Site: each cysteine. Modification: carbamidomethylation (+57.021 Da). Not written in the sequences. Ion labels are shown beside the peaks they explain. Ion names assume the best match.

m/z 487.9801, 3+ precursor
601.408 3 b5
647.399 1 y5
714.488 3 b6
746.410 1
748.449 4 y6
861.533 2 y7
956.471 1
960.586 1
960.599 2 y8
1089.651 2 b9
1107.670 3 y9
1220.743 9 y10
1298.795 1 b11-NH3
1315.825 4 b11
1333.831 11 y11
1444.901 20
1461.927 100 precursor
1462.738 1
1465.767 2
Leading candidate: KIIFVITHHLLK
Probability: 99%
Chemical formula: C72H120N18O14; Monoisotopic mass: 1460.9231 Da; Share of listed intensity explained: 84%; Backbone bonds with an ion: 9 of 11

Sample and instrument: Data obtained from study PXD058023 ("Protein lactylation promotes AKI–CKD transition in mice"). Organism: Mus musculus. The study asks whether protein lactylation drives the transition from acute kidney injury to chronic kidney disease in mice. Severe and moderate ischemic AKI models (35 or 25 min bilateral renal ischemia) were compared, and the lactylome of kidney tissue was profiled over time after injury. Sample conditions: material: kidney. The digestion used trypsin. Acquisition instrument: timsTOF Pro. Multiply charged fragments may be listed at their singly charged m/z, since the data were charge-deconvoluted.